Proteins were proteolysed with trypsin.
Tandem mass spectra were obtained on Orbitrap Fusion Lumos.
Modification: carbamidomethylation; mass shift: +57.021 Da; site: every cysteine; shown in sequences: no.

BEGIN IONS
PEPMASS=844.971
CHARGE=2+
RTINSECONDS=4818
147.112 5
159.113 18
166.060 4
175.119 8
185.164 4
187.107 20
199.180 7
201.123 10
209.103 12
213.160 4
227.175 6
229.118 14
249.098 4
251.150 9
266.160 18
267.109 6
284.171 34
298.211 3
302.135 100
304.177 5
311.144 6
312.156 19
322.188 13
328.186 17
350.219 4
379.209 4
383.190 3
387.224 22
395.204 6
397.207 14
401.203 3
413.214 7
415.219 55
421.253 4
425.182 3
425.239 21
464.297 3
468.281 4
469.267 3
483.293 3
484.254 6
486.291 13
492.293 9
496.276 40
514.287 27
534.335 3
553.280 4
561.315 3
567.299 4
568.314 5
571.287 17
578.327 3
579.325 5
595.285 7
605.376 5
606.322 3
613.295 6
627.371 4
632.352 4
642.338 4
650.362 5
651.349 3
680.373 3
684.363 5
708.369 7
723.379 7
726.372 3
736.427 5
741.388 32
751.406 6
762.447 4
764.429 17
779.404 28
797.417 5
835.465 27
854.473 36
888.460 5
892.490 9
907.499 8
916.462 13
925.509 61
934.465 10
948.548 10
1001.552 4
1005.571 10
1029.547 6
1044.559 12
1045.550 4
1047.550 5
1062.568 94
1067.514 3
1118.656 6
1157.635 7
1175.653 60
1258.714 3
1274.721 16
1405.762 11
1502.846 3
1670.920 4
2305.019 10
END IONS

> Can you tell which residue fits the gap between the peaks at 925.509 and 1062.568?
The two peaks differ by 137.059; this matches histidine (H), residue mass 137.059.

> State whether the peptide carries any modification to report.
Nope.

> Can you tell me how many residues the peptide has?
16 residues in total.

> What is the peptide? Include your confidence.
SVDLVIHALGLSAEHK
Estimated probability: 0.99

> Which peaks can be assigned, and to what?
b3+ at 302.135; y10+ at 1062.568; y9+ at 925.509; y11+ at 1175.653; b4+ at 415.219; b5-H2O+ at 496.276; y8+ at 854.473; y2+ at 284.171; y7+ at 741.388; b8+ at 835.465; b5+ at 514.287; a4+ at 387.224; b2+ at 187.107; y2-H2O+ at 266.160; a2+ at 159.113; y5+ at 571.287; b7+ at 764.429; int(VDL) at 328.186; y12+ at 1274.721; int(DL) at 229.118; b4-H2O+ at 397.207; a5+ at 486.291; int(IHA) at 322.188; y10-H2O+ at 1044.559; int(HA) at 209.103; b14+ at 1405.762; int(LS) at 201.123; b9+ at 948.548; b10+ at 1005.571; int(IH) at 251.150; y9-H2O+ at 907.499; y11-H2O+ at 1157.635; y7-H2O+ at 723.379; y3+ at 413.214; y4+ at 484.254; int(EH) at 267.109; b11+ at 1118.656; y3-H2O+ at 395.204; y11-H2O++ at 579.325; y1+ at 147.112; y6+ at 684.363; b6+ at 627.371; int(EH-H2O) at 249.098; y10-NH3+ at 1045.550; int(LV) at 213.160; int(LV-CO) at 185.164; int(VIHA) at 421.253; int(HALG) at 379.209; int(VIH) at 350.219; int(LSAE) at 401.203; b13-H2O+ at 1258.714